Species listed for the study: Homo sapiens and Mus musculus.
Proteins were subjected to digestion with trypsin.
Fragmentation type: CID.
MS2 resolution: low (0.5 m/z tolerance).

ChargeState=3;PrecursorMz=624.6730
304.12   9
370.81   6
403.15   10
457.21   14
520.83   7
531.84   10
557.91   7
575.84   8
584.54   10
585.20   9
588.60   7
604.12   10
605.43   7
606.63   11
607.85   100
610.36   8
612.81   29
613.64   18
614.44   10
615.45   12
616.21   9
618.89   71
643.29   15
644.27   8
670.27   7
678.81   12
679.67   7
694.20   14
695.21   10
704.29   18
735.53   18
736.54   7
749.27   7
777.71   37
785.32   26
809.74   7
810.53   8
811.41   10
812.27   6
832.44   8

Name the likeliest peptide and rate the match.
{"(tmt)-VQWPATQQGMLVER": "99%"}

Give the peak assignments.
618.89 [p-H2O^3+], 785.32 [b12^2+], 735.53 [b11^2+], 704.29 [y6], 643.29 [b3], 457.21 [b2], 678.81 [b10^2+], 615.45 [y11^2+], 403.15 [y3], 811.41 [b5], 585.20 [b8^2+], 304.12 [y2], 644.27 [b3 isotope], 832.44 [y7], 575.84 [b8-H2O^2+], 520.83 [b7^2+], 557.91 [y10-H2O^2+], 812.27 [b5 isotope]